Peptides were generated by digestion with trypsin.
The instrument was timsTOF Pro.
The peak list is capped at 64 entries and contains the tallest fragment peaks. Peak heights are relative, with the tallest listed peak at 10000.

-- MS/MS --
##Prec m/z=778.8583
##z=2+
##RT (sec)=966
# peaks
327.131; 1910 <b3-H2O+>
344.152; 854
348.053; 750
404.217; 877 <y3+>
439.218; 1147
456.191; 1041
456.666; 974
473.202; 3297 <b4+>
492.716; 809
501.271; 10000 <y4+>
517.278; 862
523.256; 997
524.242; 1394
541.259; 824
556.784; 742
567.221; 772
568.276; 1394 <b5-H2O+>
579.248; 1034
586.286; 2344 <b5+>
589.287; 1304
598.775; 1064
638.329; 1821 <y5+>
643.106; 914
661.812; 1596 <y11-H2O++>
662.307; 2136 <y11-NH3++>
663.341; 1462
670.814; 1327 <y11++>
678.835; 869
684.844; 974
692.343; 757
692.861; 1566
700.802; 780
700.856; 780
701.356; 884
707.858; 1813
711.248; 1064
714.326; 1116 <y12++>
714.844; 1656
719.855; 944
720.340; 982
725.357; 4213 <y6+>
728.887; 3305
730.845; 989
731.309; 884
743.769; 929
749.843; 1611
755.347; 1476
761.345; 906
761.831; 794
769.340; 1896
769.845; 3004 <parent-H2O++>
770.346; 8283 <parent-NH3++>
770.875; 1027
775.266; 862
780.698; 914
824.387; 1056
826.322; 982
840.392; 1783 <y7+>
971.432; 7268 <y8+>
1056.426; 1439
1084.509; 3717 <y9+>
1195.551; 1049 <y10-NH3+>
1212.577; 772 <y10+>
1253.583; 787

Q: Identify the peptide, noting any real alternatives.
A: ESQQLMDSHPEQK
Confidence: high

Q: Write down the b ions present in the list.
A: b4 and b5.

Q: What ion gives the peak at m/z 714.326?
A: The peak at m/z 714.326 belongs to y12++, i.e. the last 12 residues (SQQLMDSHPEQK), charge 2+.